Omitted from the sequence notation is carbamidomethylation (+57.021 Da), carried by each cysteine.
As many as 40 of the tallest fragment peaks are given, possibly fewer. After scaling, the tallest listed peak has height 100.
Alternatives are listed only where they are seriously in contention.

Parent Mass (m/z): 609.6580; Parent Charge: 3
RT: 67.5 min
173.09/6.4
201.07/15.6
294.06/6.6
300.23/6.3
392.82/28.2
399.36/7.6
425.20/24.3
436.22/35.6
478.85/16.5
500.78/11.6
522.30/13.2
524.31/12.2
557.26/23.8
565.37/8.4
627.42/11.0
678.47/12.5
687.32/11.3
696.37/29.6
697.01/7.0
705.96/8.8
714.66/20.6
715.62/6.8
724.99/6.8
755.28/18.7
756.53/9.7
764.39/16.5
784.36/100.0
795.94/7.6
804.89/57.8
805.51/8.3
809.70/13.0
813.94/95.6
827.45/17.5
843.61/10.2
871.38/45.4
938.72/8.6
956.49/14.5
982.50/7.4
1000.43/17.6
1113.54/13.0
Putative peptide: TVVVTTILESPYVMM[Oxidation]K
Probability: 0.75
Runners-up: TVVVTTILESPYVM[Oxidation]MK [0.25]
Fragment annotation (best match): 294.06: y2, 425.20: y3, 524.31: y4, 687.32: y5, 784.36: y6, 392.82: y6++, 871.38: y7, 436.22: y7++, 1000.43: y8, 500.78: y8++, 1113.54: y9, 557.26: y9++, 764.39: y13++, 813.94: y14++, 201.07: b2, 300.23: b3, 399.36: b4, 827.45: b8, 956.49: b9, 478.85: b9++, 522.30: b10++, 982.50: y8-H2O, 705.96: y12-H2O++, 804.89: y14-H2O++, 696.37: b7-H2O, 173.09: a2

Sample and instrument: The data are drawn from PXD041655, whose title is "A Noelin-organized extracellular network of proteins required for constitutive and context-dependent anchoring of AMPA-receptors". Species listed for the study: Mus musculus and Rattus norvegicus. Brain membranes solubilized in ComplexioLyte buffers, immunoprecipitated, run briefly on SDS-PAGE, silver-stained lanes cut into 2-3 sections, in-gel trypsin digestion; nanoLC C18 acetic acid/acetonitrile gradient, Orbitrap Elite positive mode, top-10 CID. Conditions of this sample: method: Orbitrap Elite, nanoLC-MS/MS, CID top-10, positive; genotype: Noelin-1/2/3 triple knockout; treatment: affinity purification with anti-GluA1-4 antibody mix. Digest: trypsin. Dissociation method: CID. Fragment tolerance: 0.5 m/z.